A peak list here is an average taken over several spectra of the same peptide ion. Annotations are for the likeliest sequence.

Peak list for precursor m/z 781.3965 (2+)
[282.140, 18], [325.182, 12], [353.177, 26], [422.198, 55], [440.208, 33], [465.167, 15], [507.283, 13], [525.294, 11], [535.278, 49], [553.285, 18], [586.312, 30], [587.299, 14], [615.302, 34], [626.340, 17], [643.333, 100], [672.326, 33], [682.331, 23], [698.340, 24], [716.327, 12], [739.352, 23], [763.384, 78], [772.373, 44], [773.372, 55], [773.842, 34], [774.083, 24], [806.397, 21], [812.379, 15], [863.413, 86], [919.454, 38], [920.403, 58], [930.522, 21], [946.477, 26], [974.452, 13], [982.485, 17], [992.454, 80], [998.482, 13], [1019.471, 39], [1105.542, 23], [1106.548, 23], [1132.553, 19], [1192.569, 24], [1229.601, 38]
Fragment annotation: y5+ = 586.312; y6+ +G = 643.333; y7+ +Y = 806.397; y8+ +G = 863.413; y9+ +E = 992.454; y10+ +I = 1105.542; y11+ +S = 1192.569; y9-H2O+ = 974.452; b3-NH3+ = 282.140; b4-NH3+ = 353.177; b5-NH3+ = 440.208; b7-NH3+ = 682.331; b8-NH3+ = 739.352; prec-H2O++ = 772.373; y10+ M+1 = 1106.548
Putative peptide: QGIASIEGYGPDNLK
Probability: 0.99
Alternatives: none found
Molecular formula: C68H108N18O24
Matched intensity: 42%

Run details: The biological material was derived from Zea mays. Which fragmentation method? CID.